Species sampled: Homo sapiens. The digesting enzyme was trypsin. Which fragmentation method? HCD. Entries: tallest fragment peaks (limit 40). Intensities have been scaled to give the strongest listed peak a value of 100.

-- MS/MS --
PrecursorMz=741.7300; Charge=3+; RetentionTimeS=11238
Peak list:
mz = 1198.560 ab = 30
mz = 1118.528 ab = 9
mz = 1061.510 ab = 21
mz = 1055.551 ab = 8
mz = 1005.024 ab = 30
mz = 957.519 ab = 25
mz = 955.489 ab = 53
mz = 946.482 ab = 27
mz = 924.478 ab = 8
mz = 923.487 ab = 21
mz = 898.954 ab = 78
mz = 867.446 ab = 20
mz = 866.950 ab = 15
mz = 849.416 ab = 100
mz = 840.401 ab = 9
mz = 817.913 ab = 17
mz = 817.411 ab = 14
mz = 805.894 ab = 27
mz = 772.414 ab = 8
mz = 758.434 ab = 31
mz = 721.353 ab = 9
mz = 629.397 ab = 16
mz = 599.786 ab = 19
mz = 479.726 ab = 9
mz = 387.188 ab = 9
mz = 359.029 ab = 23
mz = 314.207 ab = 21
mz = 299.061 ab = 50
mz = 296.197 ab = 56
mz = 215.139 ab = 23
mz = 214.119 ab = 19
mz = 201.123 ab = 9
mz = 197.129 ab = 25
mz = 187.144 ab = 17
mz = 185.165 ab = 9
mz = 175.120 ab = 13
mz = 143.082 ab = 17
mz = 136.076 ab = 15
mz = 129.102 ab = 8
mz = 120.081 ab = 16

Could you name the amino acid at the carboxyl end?
Arginine (R).

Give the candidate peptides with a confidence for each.
LTVLVSGLEIHDSSSLLM(ox)HR, near certain, 99%

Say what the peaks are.
175.120 is y1; 187.144 is a2; 197.129 is b2-H2O; 201.123 is int TV; 215.139 is b2; 296.197 is b3-H2O; 314.207 is b3; 387.188 is int SGLE; 599.786 is y10(2+); 772.414 is y6; 805.894 is y14(2+); 840.401 is y15-H2O(2+); 849.416 is y15(2+); 866.950 is y16-CH4SO(2+); 867.446 is y16-CH4SO(2+)+i; 898.954 is y16(2+); 946.482 is y8; 955.489 is y17(2+); 1005.024 is y18(2+); 1055.551 is y19(2+); 1061.510 is y9; 1198.560 is y10